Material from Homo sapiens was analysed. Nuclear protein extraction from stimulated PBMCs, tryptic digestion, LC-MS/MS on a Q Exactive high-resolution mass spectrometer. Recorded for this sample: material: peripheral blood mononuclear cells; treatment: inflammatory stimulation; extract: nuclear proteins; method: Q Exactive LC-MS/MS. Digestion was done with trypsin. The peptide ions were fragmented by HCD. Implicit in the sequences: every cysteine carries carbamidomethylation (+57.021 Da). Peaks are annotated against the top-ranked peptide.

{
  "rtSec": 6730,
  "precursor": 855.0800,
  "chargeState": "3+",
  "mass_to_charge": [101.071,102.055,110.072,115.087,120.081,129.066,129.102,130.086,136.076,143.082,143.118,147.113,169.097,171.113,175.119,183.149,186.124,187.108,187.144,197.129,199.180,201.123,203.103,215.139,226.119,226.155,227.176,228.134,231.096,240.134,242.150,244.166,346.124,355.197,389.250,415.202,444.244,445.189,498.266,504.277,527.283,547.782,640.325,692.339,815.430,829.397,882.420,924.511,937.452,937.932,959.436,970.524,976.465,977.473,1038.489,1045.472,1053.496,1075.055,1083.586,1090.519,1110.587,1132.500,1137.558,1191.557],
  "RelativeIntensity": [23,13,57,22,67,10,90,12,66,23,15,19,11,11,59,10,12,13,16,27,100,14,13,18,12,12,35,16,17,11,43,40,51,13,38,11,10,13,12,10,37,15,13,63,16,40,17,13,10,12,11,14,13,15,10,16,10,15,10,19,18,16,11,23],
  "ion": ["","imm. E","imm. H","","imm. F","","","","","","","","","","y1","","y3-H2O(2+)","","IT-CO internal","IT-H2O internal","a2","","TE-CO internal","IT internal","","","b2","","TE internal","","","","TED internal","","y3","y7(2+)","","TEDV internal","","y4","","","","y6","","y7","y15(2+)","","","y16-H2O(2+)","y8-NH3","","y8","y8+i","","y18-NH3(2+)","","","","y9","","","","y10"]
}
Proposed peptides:
1. LITEDVQ[Deamidated]GKNCLTNFHGMDLTR (0.50)
2. LITEDVQGKNCLTNFHGMDLTR via the M+1 peak (0.35)
3. other (0.15)
The 1 Da shift has two readings: isotope or deamidation.